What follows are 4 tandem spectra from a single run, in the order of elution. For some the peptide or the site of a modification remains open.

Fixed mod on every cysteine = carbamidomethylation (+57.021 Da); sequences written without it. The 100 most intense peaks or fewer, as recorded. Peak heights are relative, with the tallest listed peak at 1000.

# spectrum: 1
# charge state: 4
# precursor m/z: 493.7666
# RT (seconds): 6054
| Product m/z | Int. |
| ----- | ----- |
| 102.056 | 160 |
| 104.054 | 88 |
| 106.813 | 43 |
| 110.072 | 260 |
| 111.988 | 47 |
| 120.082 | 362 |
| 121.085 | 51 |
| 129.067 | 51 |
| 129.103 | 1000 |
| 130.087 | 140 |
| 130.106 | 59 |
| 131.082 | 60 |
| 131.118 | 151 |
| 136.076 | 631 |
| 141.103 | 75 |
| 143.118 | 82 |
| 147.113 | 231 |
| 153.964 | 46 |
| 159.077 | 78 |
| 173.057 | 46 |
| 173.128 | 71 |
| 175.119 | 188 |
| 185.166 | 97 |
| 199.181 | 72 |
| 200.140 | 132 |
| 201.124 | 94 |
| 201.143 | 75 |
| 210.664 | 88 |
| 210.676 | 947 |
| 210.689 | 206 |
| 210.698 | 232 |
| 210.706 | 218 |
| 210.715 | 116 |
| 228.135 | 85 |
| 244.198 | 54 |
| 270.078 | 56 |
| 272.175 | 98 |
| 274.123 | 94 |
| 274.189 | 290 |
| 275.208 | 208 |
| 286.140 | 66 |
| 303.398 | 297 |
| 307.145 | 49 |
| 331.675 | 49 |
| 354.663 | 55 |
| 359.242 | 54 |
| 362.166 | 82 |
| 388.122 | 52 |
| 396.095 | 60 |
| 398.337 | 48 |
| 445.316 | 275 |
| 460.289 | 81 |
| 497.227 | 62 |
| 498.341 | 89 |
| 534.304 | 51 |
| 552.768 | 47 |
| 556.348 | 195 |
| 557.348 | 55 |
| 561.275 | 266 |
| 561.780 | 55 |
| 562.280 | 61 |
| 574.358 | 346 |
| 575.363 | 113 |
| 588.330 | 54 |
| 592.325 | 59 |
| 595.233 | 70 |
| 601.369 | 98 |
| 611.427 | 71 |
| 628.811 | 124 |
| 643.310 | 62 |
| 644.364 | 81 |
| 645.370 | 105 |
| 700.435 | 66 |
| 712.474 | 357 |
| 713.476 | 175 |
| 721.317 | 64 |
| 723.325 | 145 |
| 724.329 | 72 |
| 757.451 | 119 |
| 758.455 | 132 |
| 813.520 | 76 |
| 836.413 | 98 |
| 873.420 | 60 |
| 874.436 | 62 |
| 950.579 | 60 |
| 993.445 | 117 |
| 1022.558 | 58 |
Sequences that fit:
* KPEACHLLGDYLEGIKK as its M+1 isotope | near certain
Molecular formula: C88H143N23O26S
Taxon: Drosophila melanogaster
Stretches of unproven order: K1-H6, G9-D10, Y11-L12, G14-I15
Peaks accounted for:
- E immonium, 102.056
- H immonium, 110.072
- y1-H2O, 129.103
- y1-NH3, 130.087
- y1-H2O M+1, 130.106
- Y immonium, 136.076
- y1, 147.113
- y2, 275.208
- int. LGD, 286.140
- b6++, 362.166
- y4, 445.316
- b10-NH3++, 552.768
- y5-H2O, 556.348
- y5-H2O M+1, 557.348
- b10++, 561.275
- b10++ M+1, 561.780
- b10++ M+2, 562.280
- y5, 574.358
- y5 M+1, 575.363
- int. PEACH, 595.233
- b6, 723.325
- b6 M+1, 724.329
- b7, 836.413
- y9, 1022.558

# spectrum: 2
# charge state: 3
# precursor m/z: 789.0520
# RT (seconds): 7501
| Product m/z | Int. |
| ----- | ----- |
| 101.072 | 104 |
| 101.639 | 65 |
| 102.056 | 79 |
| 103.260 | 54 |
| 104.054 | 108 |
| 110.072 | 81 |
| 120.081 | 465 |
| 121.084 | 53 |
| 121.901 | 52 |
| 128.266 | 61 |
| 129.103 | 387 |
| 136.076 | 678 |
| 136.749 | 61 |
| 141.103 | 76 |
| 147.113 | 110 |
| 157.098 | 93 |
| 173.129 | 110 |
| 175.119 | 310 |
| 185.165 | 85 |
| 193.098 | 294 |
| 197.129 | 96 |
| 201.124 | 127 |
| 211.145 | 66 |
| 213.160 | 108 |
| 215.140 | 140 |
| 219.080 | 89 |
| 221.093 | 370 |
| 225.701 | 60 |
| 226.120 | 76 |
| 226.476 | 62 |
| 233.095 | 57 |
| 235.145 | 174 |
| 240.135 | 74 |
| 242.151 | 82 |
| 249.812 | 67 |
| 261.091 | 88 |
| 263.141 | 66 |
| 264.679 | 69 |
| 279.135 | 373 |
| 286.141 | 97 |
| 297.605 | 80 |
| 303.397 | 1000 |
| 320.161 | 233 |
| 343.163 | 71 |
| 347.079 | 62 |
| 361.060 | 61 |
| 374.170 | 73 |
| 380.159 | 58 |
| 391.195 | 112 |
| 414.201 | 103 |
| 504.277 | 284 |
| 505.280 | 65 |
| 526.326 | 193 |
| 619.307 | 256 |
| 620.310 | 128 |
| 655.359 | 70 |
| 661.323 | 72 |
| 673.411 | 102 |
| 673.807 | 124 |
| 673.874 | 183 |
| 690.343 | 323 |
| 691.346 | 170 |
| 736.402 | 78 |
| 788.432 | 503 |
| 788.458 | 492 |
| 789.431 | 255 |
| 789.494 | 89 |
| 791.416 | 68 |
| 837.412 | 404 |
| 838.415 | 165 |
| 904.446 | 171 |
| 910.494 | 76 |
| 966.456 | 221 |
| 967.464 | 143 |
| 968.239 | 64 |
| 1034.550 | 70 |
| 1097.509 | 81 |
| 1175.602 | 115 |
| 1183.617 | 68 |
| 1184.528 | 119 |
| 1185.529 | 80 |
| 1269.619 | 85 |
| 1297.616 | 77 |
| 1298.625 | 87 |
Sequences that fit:
* GYVYVNNKELSMEFADITDR as its M+1 isotope | very likely
Molecular formula: C104H158N26O35S
Taxon: Drosophila melanogaster
Stretches of unproven order: G1-Y2, Y4-E9, S11-M12, T18-D19
Peaks accounted for:
- E immonium, 102.056
- M immonium, 104.054
- F immonium, 120.081
- F immonium M+1, 121.084
- Y immonium, 136.076
- int. LS-CO, 173.129
- y1, 175.119
- a2, 193.098
- int. IT-H2O, 197.129
- int. LS, 201.124
- int. IT, 215.140
- int. SM, 219.080
- b2, 221.093
- int. ME-CO, 233.095
- int. YV-CO, 235.145
- int. ME, 261.091
- int. YV, 263.141
- b3, 320.161
- y3-NH3, 374.170
- y3, 391.195
- y4, 504.277
- y4 M+1, 505.280
- y5, 619.307
- y5 M+1, 620.310
- y6, 690.343
- y6 M+1, 691.346
- y7, 837.412
- y7 M+1, 838.415
- y8, 966.456
- y8 M+1, 967.464
- y10, 1184.528
- y10 M+1, 1185.529
- y11, 1297.616
- y11 M+1, 1298.625

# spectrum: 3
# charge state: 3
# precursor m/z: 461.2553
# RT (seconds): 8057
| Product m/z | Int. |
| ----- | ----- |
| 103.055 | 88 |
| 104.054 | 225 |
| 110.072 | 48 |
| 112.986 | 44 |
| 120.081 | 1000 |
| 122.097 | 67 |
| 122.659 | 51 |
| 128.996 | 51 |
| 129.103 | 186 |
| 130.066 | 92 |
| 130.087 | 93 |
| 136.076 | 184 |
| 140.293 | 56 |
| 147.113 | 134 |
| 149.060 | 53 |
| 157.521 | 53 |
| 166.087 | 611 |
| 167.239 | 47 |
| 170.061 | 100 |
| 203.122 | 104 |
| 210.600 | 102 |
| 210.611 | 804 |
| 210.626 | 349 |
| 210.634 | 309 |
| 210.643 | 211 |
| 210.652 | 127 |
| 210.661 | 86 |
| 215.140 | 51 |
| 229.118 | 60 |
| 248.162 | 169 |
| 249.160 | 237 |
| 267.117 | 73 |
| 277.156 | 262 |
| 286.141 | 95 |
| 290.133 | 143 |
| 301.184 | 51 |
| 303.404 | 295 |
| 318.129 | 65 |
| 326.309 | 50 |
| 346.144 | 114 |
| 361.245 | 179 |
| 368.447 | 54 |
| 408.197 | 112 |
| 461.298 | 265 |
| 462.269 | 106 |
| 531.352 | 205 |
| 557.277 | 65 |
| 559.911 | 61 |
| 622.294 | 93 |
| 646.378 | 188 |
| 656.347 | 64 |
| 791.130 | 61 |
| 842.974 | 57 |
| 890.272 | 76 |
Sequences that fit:
* IYMVDIDGLLTK as its M+1 isotope | near certain
Molecular formula: C63H105N13O19S
Taxon: Drosophila melanogaster
Stretches of unproven order: I1-Y2, V4-D5, G8-L9
Peaks accounted for:
- M immonium, 104.054
- y1-H2O, 129.103
- y1-NH3, 130.087
- Y immonium, 136.076
- y1, 147.113
- y2, 248.162
- a2, 249.160
- b2, 277.156
- int. IDG, 286.141
- int. MVD, 346.144
- y3, 361.245
- b3, 408.197
- y5, 531.352
- b5, 622.294
- y6, 646.378

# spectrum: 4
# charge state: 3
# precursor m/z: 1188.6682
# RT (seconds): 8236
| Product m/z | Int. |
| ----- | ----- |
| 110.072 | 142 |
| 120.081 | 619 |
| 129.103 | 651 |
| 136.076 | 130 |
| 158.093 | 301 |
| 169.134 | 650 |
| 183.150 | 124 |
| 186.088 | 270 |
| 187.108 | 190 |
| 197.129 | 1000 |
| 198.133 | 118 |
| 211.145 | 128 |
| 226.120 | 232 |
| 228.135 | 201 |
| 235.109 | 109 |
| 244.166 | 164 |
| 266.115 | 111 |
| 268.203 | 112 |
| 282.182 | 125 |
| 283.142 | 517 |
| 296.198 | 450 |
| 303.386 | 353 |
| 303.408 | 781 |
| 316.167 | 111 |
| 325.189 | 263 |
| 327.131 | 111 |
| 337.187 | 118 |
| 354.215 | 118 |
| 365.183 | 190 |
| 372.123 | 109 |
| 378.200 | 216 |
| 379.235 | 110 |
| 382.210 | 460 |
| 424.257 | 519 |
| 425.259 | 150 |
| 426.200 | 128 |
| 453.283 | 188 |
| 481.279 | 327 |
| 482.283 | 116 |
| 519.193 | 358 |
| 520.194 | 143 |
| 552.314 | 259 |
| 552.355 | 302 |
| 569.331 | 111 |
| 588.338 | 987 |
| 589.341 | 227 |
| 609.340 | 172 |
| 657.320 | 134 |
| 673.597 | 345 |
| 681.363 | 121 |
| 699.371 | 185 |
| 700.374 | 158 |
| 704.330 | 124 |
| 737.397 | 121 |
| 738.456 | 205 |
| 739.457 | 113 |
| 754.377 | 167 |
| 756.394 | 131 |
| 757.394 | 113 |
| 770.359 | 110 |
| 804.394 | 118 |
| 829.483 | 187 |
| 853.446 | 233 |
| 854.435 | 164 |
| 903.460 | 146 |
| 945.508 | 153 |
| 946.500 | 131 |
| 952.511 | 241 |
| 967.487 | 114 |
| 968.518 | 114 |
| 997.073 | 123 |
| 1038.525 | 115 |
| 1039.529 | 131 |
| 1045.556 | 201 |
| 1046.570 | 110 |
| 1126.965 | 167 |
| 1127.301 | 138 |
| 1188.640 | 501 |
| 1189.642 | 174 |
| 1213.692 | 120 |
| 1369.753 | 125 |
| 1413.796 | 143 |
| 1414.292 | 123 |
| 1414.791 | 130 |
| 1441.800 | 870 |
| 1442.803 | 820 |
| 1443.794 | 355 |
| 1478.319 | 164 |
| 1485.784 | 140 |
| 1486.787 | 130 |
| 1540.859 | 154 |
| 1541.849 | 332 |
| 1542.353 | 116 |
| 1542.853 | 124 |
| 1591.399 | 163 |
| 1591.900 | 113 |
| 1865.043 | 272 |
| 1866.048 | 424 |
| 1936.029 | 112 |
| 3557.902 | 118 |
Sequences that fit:
* NAPVVQQSDVVFVSVKPQVVPSVLSEIQPLSSGK as its M+2 isotope | toss-up
* NAPVVQQSDVVFVSVKPQ[+0.9840]VVPSVLSEIQPLSSGK as its M+1 isotope | toss-up
Taxon: Drosophila melanogaster
Peaks accounted for, assuming the first:
- F immonium, 120.081
- y1-H2O, 129.103
- a2, 158.093
- b2, 186.088
- y2-NH3, 187.108
- b3-NH3, 266.115
- b3, 283.142
- int. PVV, 296.198
- int. PQV, 325.189
- a4, 354.215
- b4-NH3, 365.183
- y4, 378.200
- b4, 382.210
- int. PVVQ, 424.257
- int. PVVQ M+1, 425.259
- a5, 453.283
- b5, 481.279
- b5 M+1, 482.283
- int. PVVQQ, 552.314
- y6, 588.338
- y6 M+1, 589.341
- b6, 609.340
- y7-NH3, 699.371
- y7-NH3 M+1, 700.374
- b7, 737.397
- y8, 829.483
- y19++, 997.073
- b10, 1038.525
- b10 M+1, 1039.529
- y10, 1045.556
- y14, 1441.800
- y14 M+1, 1442.803
- y15, 1540.859
- y15 M+1, 1541.849
- y15 M+2, 1542.853
- y18, 1865.043
- y18 M+1, 1866.048

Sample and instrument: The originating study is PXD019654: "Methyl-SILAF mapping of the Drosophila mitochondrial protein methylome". The sample is from Drosophila melanogaster. Proteolysis: trypsin. The fragmentation method was HCD.